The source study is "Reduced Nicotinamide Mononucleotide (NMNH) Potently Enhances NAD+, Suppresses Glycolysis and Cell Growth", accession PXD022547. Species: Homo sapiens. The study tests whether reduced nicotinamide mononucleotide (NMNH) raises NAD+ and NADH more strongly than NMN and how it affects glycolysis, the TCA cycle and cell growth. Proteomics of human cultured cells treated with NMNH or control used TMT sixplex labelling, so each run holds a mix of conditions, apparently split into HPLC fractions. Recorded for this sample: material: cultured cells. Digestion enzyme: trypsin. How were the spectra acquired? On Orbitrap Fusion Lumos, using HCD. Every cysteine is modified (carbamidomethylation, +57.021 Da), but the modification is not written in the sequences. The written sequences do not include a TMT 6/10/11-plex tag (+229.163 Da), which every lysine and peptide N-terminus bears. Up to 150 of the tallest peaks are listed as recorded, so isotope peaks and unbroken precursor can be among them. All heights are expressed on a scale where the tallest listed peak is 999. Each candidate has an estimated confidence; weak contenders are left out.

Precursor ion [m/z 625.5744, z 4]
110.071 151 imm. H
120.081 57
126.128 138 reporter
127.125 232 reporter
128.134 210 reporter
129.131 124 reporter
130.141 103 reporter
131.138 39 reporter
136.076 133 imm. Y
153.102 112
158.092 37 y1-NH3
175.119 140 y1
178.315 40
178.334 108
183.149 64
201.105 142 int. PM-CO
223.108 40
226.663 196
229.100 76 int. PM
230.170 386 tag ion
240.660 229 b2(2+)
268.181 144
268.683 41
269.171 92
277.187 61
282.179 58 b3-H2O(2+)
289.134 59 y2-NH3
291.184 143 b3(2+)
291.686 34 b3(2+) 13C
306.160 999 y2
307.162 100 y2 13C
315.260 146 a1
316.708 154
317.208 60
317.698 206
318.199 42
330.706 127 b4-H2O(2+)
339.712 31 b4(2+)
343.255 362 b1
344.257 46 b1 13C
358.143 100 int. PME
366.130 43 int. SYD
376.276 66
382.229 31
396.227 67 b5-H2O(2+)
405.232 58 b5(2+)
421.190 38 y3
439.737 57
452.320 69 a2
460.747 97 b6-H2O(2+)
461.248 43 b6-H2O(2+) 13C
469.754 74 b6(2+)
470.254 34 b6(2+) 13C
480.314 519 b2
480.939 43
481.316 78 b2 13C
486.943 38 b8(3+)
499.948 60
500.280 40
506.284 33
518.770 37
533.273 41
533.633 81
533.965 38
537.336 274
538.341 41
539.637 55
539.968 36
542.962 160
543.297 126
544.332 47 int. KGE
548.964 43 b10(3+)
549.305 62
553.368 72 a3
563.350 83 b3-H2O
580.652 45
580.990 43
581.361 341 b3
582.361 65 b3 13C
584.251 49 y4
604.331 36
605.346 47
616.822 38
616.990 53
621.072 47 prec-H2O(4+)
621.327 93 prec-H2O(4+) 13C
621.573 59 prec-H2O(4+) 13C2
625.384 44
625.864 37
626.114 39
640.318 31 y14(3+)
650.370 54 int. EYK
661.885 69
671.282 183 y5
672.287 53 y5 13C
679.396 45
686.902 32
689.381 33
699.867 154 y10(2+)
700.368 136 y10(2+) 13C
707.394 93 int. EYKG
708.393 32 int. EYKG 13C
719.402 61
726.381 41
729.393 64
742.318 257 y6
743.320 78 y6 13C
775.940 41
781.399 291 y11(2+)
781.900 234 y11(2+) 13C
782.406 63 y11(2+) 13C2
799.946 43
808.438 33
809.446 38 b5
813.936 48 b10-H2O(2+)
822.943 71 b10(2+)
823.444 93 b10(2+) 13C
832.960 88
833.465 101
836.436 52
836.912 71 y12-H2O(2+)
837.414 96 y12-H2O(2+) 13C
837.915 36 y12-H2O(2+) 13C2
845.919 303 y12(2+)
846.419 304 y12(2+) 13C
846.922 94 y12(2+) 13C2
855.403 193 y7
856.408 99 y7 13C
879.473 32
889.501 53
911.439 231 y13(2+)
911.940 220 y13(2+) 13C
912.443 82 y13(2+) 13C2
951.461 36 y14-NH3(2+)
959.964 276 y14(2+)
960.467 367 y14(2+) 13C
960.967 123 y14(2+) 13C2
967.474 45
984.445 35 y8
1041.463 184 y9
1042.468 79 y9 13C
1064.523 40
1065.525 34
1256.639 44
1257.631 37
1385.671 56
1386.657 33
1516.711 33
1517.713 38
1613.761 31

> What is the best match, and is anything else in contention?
{"IHTPMEYKGELASYDMR": 0.99}

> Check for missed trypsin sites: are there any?
1 missed, following K8.

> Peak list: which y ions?
y1, y2, y3, y4, y5, y6, y7, y8, y9, y10, y11, y12, y13 and y14.